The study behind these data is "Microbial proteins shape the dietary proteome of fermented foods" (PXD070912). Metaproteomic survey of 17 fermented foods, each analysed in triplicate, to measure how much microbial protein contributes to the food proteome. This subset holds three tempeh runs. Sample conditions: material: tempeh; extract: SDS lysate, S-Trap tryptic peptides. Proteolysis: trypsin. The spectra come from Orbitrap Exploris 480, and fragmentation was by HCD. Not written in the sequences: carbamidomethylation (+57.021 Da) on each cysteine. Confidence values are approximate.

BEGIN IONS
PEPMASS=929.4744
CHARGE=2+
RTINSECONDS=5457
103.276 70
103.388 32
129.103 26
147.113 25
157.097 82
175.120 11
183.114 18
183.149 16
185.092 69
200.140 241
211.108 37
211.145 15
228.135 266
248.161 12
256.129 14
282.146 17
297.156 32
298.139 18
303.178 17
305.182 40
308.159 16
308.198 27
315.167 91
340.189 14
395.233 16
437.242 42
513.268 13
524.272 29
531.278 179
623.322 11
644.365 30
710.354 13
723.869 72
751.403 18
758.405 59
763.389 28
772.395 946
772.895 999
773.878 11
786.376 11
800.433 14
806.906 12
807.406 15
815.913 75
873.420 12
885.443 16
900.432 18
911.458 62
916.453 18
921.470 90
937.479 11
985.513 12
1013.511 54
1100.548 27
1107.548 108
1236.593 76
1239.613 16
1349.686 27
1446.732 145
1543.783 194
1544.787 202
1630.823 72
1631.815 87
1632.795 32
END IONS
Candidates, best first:
1) NISPPLEWYNLPEGTK: 99%
Elemental formula: C86H128N20O26
Mass error: +1.8 ppm
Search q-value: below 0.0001
Observed mass: 1856.934 Da
Residues the ladder does not order: N1-I2, P12-E13
Fragment annotation: y13^2+ iso1 at 772.90, y13^2+ at 772.40, b2 at 228.14, a2 at 200.14, y13 iso1 at 1544.79, y13 at 1543.78, y5 at 531.28, y12 at 1446.73, y9 at 1107.55, b3 at 315.17, y8 at 921.47, y14 iso1 at 1631.82, internal SP-CO at 157.10, y10 at 1236.59, y14^2+ at 815.91, y12^2+ at 723.87, y14 at 1630.82, internal SP at 185.09, y7 at 758.41, internal PPLE at 437.24, y3 at 305.18, b2-NH3 at 211.11, b3-H2O at 297.16, y6 at 644.37, y13-H2O^2+ at 763.39, b9 at 1100.55, y11 at 1349.69, internal PPL at 308.20, y1-H2O at 129.10, y1 at 147.11, b3-NH3 at 298.14, b7 at 751.40, internal SPP at 282.15, internal PL-CO at 183.15, internal ISPP at 395.23, internal PL at 211.15, y14-H2O^2+ iso1 at 807.41, internal PLE at 340.19, y5-H2O at 513.27, y2 at 248.16, y14-H2O^2+ at 806.91, internal PPLEW at 623.32, b8 at 937.48